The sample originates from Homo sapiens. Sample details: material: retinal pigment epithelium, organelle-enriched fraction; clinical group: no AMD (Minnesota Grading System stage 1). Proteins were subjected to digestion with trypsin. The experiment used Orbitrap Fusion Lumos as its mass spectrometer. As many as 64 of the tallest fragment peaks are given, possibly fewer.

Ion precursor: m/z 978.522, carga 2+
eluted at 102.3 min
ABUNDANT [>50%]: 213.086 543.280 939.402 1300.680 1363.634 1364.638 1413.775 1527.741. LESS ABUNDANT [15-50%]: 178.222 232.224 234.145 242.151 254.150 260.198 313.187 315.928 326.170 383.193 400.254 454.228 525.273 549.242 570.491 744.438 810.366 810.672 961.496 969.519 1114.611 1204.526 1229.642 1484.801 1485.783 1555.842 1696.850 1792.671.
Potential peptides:
- ASLEAAIADAEQRGELAIK | highly likely, 90%
Modifications: none; Chemical formula: C83H142N24O30; Monoisotopic mass: 1955.0324 Da; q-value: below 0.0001; Organism: Homo sapiens; Precursor neutral mass: 1955.029 Da
Ion assignments: y2 +IK at 260.198 | y10 at 1114.611 | y11 +D at 1229.642 | y12 +A at 1300.680 | y13 +I at 1413.775 | y14 +A at 1484.801 | y15 +A at 1555.842 | b6 at 543.280 | b17 at 1696.850 | b3-H2O at 254.150 | b4-H2O at 383.193 | b5-H2O at 454.228 | b6-H2O at 525.273 | p-H2O(2+) at 969.519